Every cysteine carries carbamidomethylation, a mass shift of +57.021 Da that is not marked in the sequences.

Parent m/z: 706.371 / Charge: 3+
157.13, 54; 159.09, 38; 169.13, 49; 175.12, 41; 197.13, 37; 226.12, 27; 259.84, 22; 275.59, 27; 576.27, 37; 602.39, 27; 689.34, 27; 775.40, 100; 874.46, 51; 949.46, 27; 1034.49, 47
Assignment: ALEFDIVPVVCVGETLAER, probable
PTMs: only the fixed ones | Chemical formula: C94H153N23O30S | Bond coverage: 6 of 18 | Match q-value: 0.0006 | Protein match: Triosephosphate isomerase (cbbJ2, Q1LPW5) | Measured neutral mass: 2116.091 Da | Stretches of unproven order: A1-D5, V7-V10, G13-E18
Peak identities:
a(2) 157.13
VP-CO internal 169.13
y(1) 175.12
VP internal 197.13
b(5) 576.27
b(6) 689.34
y(7) 775.40
y(8) 874.46
y(9) 1034.49

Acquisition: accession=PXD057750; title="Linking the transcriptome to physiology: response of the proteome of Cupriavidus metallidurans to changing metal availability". Taxonomy: Cupriavidus metallidurans CH34. Recorded for this sample: medium: Tris-buffered mineral salt medium with sodium gluconate. Digest: trypsin. Fragmentation by HCD; spectra measured on Orbitrap Exploris 480.